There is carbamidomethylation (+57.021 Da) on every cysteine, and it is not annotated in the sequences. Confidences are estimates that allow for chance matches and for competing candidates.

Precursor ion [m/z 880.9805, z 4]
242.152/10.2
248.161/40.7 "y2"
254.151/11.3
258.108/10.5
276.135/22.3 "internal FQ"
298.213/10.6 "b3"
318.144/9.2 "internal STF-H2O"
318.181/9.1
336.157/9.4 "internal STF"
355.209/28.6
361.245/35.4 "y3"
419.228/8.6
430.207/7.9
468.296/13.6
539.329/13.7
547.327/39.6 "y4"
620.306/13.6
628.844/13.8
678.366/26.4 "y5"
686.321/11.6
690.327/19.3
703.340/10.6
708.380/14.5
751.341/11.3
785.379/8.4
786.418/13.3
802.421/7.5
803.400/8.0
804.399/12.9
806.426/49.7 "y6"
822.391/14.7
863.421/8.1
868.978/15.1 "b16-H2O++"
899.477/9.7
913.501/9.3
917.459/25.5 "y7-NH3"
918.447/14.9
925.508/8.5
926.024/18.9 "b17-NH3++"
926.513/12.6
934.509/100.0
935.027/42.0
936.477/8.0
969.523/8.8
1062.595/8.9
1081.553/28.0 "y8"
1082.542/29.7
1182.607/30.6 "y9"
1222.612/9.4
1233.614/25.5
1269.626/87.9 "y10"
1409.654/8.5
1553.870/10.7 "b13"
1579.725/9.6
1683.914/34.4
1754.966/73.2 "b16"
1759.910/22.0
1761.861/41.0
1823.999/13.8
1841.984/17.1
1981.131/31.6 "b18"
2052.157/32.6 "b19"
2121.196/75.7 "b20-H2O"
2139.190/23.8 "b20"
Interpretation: IIAPPERKYSVWIGGSILASLSTFQQMWITK
Estimated confidence: confident
Formula: C165H258N40O43S
Precursor error: -0.7 ppm
Matched intensity: 49%
Cleavages seen: 14 of 30
Neutral mass: 3519.893 Da
Residues whose order the peaks leave open: I1-A3, P4-I13, G14-S16, F24-Q25, T30-K31

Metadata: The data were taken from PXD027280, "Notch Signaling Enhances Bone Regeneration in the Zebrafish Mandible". Sampled organism(s): Danio rerio. The study asks how Notch signaling affects bone regeneration after mandibular injury in zebrafish, using pharmacological Notch inhibition and conditional transgenic Notch stimulation. Proteomics of the regenerating mandible tissue was used to examine how Notch shapes the metabolic landscape of the callus. Sample conditions: material: regenerating mandible tissue. The enzyme used for digestion was trypsin. For these measurements the instrument was Q Exactive HF. Note that fragments of known charge are reported as if singly charged.